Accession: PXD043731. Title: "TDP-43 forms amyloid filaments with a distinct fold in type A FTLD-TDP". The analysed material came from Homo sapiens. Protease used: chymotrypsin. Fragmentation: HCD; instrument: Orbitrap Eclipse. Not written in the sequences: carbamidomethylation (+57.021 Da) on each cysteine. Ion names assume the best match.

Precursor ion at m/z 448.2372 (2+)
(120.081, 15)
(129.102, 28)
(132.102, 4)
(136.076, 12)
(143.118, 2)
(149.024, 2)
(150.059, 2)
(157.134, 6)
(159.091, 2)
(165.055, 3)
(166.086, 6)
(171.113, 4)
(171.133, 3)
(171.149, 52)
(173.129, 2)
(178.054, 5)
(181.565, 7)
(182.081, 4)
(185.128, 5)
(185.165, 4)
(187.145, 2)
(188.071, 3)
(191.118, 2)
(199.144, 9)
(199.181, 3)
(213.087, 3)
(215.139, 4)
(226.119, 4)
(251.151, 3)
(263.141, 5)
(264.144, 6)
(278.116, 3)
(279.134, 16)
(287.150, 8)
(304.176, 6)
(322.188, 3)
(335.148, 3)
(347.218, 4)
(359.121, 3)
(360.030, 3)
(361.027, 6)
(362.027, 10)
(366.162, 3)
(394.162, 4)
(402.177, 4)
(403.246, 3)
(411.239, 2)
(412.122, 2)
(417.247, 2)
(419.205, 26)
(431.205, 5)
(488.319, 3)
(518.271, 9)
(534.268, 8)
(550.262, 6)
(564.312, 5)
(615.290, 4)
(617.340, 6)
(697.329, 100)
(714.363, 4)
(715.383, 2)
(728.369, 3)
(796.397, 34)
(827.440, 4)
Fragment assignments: 182.08 = y1 | 279.13 = y2 | 394.16 = y3 | 550.26 = y4 | 697.33 = y5 | 796.40 = y6 | 199.14 = b2 | 617.34 = b5 | 171.15 = a2 | 213.09 = internal DP | 304.18 = internal FR | 403.25 = internal VFR | 419.21 = internal FRD | 518.27 = internal VFRD | 120.08 = immonium F | 136.08 = immonium Y
Ranking:
  VVFRDPY | confident, 99%
Mods: none
Formula: C43H62N10O11
Taxon: Homo sapiens
Cleavage: one end was not made by the enzyme